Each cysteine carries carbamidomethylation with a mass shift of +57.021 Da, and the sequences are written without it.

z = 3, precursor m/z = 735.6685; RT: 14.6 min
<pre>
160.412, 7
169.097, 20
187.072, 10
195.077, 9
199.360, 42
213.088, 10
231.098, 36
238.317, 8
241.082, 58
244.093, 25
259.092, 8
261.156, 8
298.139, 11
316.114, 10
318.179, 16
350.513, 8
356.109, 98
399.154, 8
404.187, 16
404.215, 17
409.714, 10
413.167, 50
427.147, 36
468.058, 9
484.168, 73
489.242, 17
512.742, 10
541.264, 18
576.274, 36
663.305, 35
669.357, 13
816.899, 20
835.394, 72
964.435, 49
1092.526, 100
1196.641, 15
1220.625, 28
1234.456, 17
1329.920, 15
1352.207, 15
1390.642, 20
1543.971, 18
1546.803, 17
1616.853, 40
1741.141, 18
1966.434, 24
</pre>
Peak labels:
261.16	y(3)+
318.18	y(4)+
489.24	y(7)+
576.27	y(8)+
663.31	y(9)+
835.39	y(11)+
964.44	y(12)+
1092.53	y(13)+
1220.63	y(14)+
816.90	y(18)++
259.09	b(2)+
241.08	b(2)-H2O+
356.11	b(3)-H2O+
427.15	b(4)-H2O+
484.17	b(5)-H2O+
231.10	a(2)+
169.10	internal AP
187.07	internal DA
244.09	internal DAG
298.14	internal PAE
316.11	internal EDA
413.17	internal PAED
541.26	internal PAEDK
669.36	internal PAEDKK
Proposed peptide: EEDAGAPAEDKKETASSGGGGGGK
Confidence in the match: highly likely
Chemical formula: C87H141N27O40
Theoretical neutral mass: 2203.9829 Da
Intensity explained: 71%
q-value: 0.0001
Protein: Myosin regulatory light chain, putative (G4LUD9)
Position in protein: 21-44
Precursor neutral mass: 2203.984 Da

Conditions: This one is from Schistosoma mansoni. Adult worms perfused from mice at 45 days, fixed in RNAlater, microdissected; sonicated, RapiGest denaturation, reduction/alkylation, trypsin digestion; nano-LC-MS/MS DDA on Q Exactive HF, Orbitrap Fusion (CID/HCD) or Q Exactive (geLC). Sample conditions: material: esophageal fragment; time: adult, 45 days after mouse infection. Digestion: trypsin.